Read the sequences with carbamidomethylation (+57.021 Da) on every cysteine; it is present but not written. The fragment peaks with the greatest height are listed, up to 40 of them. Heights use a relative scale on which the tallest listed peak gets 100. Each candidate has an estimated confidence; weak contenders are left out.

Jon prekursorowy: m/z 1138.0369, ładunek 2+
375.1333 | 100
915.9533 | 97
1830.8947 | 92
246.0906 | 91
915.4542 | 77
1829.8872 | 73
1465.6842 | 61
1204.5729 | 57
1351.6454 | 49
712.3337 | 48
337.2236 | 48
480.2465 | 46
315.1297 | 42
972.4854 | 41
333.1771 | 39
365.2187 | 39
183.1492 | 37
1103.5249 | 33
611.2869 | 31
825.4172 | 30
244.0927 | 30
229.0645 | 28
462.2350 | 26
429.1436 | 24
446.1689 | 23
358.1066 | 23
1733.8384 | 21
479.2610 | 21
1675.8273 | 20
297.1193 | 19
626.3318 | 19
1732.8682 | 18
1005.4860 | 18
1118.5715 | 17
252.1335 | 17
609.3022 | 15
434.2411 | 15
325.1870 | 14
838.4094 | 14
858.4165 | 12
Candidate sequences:
- MNEAPGPINFTMFLTMFGEK: 0.99
Modified residues: none
Molecular formula: C103H155N23O29S3
Mass error: +3.0 ppm
Share of listed intensity explained: 88%
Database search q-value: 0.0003
Neutral mass: 2274.059 Da
Peptide ends: one end was not made by the enzyme
Identified fragments: b_2-NH3 at 229.06, internal NE at 244.09, b_2 at 246.09, internal PGP at 252.13, internal NEA-H2O at 297.12, internal NEA at 315.13, internal PIN at 325.19, y_3 at 333.18, b_3-NH3 at 358.11, internal PGPI at 365.22, b_3 at 375.13, b_4-NH3 at 429.14, b_4 at 446.17, y_4-H2O at 462.24, internal PGPIN at 479.26, y_4 at 480.25, y_5 at 611.29, internal PGPINF at 626.33, y_6 at 712.33, y_7 at 825.42, y_14²⁺ at 838.41, y_15-NH3²⁺ at 858.42, y_16²⁺ at 915.45, y_16²⁺ isotope at 915.95, y_8 at 972.49, y_9 at 1103.52, y_10 at 1204.57, y_11 at 1351.65, y_12 at 1465.68, y_14 at 1675.83, y_16 at 1829.89, y_16 isotope at 1830.89

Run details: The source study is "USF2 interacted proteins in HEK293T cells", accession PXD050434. The sample is from Homo sapiens. Sample details: strain: HEK293T; material: cells; genotype: overexpression of GFP-USF2; treatment: GFP-Trap pull-down (bait GFP-USF2); extract: GFP-Trap eluate. The sample was digested using trypsin. Fragmentation by HCD; spectra measured on Orbitrap Exploris 240.